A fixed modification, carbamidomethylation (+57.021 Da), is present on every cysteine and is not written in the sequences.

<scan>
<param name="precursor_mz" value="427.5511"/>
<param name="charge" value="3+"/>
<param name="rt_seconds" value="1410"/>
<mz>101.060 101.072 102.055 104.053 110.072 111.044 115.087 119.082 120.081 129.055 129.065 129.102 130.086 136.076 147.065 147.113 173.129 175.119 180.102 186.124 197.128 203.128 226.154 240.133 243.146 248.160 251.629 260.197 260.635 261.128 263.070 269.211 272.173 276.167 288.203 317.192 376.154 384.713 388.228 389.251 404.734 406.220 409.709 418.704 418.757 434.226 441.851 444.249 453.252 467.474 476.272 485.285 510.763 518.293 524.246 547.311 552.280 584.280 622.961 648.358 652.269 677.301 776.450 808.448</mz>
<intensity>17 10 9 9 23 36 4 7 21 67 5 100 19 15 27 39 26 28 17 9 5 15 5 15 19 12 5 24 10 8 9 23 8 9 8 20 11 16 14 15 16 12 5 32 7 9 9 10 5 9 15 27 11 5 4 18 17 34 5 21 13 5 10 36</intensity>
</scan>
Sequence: IM(+15.99)DEKTASELK (0.99)
Formula: C53H93N13O21S; Monoisotopic mass: 1279.6330 Da; Precursor error: -1.2 ppm; Intensity explained: 35%; From protein: Transcription initiation factor TFIID subunit 5 (TAF5, Q15542); Position in protein: 527-537; Organism: Homo sapiens; Measured neutral mass: 1279.631 Da
Fragment matches: 129.102 y1-H2O, 147.113 y1, 584.280 y10++, 260.197 y2, 648.358 y6, 130.086 y1-NH3, 547.311 y5, 552.280 y10-CH4SO++, 476.272 y4, 406.220 precursor-CH4SO+++, 510.763 y9++, 376.154 b3, 444.249 y8-H2O++, 776.450 y7, 104.053 imm. M, 102.055 imm. E, 261.128 b2, 453.252 y8++, 197.128 b2-CH4SO

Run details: The origin of the sample is Homo sapiens. Sample details: strain: HEK293T; material: cells. Digestion was done with trypsin. Fragmentation mode: HCD.